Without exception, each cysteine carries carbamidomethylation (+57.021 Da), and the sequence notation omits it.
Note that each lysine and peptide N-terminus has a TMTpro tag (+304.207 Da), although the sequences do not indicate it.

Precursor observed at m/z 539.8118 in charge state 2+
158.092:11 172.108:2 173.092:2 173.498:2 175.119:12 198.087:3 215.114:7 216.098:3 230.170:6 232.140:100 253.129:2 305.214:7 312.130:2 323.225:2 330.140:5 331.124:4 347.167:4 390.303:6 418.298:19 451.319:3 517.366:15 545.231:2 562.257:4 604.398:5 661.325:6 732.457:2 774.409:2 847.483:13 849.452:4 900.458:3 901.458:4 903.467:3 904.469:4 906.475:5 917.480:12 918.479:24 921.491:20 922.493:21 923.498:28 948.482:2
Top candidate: LVSQDGR
Estimated confidence: 99%
Modified residues: only the fixed ones | Chemical formula: C39[13C]7H80N12[15N]2O15 | Calculated monoisotopic mass: 1077.6103 Da | Error: -1.2 ppm | Share of listed intensity explained: 60% | Bond coverage: 6 of 6 | Order not shown by the fragments: none
Matched peaks:
158.092 11 y1-NH3
172.108 2 unassigned
173.092 2 unassigned
173.498 2 unassigned
175.119 12 y1
198.087 3 internal-SQ-H2O
215.114 7 y2-NH3
216.098 3 internal-SQ
230.170 6 unassigned
232.140 100 y2
253.129 2 unassigned
305.214 7 cleaved tag
312.130 2 unassigned
323.225 2 unassigned
330.140 5 y3-NH3
331.124 4 internal-SQD
347.167 4 y3
390.303 6 a1
418.298 19 b1
451.319 3 unassigned
517.366 15 b2
545.231 2 y5-NH3
562.257 4 y5
604.398 5 b3
661.325 6 y6
732.457 2 b4
774.409 2 unassigned
847.483 13 b5
849.452 4 unassigned
900.458 3 unassigned
901.458 4 unassigned
903.467 3 unassigned
904.469 4 unassigned
906.475 5 unassigned
917.480 12 unassigned
918.479 24 unassigned
921.491 20 unassigned
922.493 21 unassigned
923.498 28 unassigned
948.482 2 unassigned

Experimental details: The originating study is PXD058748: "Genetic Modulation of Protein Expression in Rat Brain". Species: Rattus norvegicus. The sample: material: whole brain. Cleaved with trypsin. The spectra come from Orbitrap Fusion, and fragmentation was by HCD.